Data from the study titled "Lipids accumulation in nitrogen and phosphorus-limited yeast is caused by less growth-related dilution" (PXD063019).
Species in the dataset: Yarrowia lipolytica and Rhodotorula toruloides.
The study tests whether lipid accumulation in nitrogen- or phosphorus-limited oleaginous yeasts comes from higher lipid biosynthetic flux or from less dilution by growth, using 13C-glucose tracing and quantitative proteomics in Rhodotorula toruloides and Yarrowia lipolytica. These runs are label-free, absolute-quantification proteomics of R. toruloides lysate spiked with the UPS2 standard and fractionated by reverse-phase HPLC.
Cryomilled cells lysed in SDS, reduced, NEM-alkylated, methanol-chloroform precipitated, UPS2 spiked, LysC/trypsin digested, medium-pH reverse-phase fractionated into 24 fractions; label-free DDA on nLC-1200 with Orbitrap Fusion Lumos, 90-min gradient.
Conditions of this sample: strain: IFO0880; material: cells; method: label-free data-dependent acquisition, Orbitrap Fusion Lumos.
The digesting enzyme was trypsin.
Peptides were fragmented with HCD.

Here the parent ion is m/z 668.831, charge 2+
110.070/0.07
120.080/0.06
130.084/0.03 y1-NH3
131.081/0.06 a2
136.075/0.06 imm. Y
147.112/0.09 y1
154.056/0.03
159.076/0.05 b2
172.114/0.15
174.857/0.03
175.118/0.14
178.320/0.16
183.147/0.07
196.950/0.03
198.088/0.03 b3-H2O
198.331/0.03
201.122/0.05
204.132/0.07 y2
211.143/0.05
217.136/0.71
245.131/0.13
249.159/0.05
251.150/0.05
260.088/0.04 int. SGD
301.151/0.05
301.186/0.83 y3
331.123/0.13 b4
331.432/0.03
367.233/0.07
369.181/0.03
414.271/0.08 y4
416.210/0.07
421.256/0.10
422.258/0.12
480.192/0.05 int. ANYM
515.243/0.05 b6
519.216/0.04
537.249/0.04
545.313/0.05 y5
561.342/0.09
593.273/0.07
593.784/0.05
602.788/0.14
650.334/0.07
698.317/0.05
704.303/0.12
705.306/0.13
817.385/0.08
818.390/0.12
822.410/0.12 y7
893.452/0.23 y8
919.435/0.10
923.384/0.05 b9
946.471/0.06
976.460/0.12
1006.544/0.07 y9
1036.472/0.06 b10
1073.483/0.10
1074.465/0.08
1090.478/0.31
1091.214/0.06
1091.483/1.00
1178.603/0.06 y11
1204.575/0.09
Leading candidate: ASGDIANYMIPGK (confidence 0.99)
Formula: C58H93N15O19S
Matched intensity: 30%
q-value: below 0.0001
Cleavage: one end was not made by the enzyme
Residues the ladder does not order: A1-S2, G3-D4, N7-Y8